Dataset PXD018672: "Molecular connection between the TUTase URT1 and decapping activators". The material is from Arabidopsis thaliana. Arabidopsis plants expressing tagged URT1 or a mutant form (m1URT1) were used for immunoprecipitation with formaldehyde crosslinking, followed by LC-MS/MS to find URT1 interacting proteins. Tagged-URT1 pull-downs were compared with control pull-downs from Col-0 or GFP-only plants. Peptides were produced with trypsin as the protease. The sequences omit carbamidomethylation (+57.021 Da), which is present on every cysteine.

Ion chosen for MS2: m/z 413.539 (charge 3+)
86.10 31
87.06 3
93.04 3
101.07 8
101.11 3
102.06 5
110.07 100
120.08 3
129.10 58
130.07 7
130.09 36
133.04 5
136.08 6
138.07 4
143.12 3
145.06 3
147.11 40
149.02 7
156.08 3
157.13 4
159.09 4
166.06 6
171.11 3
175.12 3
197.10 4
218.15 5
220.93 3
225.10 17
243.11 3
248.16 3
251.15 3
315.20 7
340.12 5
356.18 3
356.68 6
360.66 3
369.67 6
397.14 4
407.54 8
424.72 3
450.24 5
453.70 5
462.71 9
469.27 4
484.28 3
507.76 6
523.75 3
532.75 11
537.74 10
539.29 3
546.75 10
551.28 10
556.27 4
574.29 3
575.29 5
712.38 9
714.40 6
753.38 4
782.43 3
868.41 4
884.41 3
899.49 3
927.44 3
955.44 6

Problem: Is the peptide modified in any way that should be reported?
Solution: Yes, it bears deamidation on N3.

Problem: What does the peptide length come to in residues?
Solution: 11 amino acid residues.

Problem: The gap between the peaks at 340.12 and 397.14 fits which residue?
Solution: Here the gap is 57.02, a match for glycine (G) with its residue mass of 57.02.

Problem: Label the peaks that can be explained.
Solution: y(1) +K (147.11) | y(2) +A (218.15) | y(3) +P (315.20) | y(6) +GRW (714.40) | y(8) +GQ (899.49) | y(8)^2+ (450.24) | y(9)^2+ +N[Deamidated] (507.76) | y(10)^2+ +S (551.28) | b(2) +HS (225.10) | b(3) +N[Deamidated] (340.12) | b(4) +G (397.14) | b(7)^2+ +QGR (369.67) | b(8)^2+ +W (462.71) | b(10)^2+ +PA (546.75) | y(1)-18 (129.10) | y(1)-17 (130.09) | b(7)-18^2+ (360.66) | b(8)-18^2+ (453.70) | b(10)-18^2+ (537.74) | a(2) (197.10) | precursor-18^3+ (407.54) | GQG internal (243.11) | imm(Q) (101.07) | imm(K) (101.11) | imm(H) (110.07) | imm(W) (159.09)

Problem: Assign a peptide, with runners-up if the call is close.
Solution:
  HSN[Deamidated]GQGRWPAK, 99%

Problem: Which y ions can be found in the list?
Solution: y1, y2, y3, y6, y8, y9 and y10.

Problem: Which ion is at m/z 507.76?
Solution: m/z 507.76 represents y(9)^2+, namely the last 9 residues (NGQGRWPAK), charge 2+.

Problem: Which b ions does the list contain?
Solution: b2, b3, b4, b7, b8 and b10.

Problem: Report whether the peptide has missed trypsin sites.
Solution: 1 in total, after R7.